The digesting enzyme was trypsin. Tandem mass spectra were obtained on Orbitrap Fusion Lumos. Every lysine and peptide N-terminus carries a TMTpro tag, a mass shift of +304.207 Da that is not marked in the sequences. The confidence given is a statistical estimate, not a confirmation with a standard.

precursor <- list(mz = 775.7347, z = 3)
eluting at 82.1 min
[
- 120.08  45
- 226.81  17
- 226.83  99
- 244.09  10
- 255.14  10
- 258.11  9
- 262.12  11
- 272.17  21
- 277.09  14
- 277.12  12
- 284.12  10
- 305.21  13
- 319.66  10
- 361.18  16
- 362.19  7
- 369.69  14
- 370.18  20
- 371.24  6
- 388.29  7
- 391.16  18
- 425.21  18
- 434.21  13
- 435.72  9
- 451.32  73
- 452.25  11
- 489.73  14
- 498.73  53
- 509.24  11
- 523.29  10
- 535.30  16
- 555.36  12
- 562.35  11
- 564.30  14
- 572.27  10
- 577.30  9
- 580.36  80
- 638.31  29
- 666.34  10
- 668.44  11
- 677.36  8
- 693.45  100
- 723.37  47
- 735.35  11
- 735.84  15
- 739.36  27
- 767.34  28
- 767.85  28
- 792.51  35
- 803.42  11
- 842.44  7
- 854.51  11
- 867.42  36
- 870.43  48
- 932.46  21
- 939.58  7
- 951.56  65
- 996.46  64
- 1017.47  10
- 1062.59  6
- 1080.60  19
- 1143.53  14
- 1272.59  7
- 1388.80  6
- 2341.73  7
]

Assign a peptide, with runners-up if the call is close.
M[Oxidation]ADTQEFENFVLEK, confident, 99%

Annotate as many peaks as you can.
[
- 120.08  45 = imm(F)
- 226.81  17 = n/a
- 226.83  99 = n/a
- 244.09  10 = n/a
- 255.14  10 = n/a
- 258.11  9 = n/a
- 262.12  11 = n/a
- 272.17  21 = n/a
- 277.09  14 = n/a
- 277.12  12 = n/a
- 284.12  10 = n/a
- 305.21  13 = tag ion
- 319.66  10 = n/a
- 361.18  16 = n/a
- 362.19  7 = n/a
- 369.69  14 = n/a
- 370.18  20 = n/a
- 371.24  6 = n/a
- 388.29  7 = n/a
- 391.16  18 = FEN internal
- 425.21  18 = n/a
- 434.21  13 = n/a
- 435.72  9 = n/a
- 451.32  73 = y1
- 452.25  11 = b1
- 489.73  14 = n/a
- 498.73  53 = n/a
- 509.24  11 = n/a
- 523.29  10 = b2
- 535.30  16 = n/a
- 555.36  12 = n/a
- 562.35  11 = y2-H2O
- 564.30  14 = n/a
- 572.27  10 = n/a
- 577.30  9 = n/a
- 580.36  80 = y2
- 638.31  29 = b3
- 666.34  10 = n/a
- 668.44  11 = n/a
- 677.36  8 = n/a
- 693.45  100 = y3
- 723.37  47 = n/a
- 735.35  11 = n/a
- 735.84  15 = n/a
- 739.36  27 = b4
- 767.34  28 = n/a
- 767.85  28 = n/a
- 792.51  35 = y4
- 803.42  11 = b5-CH4SO
- 842.44  7 = n/a
- 854.51  11 = n/a
- 867.42  36 = b5
- 870.43  48 = n/a
- 932.46  21 = b6-CH4SO
- 939.58  7 = y5
- 951.56  65 = n/a
- 996.46  64 = b6
- 1017.47  10 = n/a
- 1062.59  6 = n/a
- 1080.60  19 = n/a
- 1143.53  14 = b7
- 1272.59  7 = n/a
- 1388.80  6 = n/a
- 2341.73  7 = n/a
]

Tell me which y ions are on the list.
y1, y2, y3, y4 and y5.

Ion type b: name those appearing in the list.
b1, b2, b3, b4, b5, b6 and b7.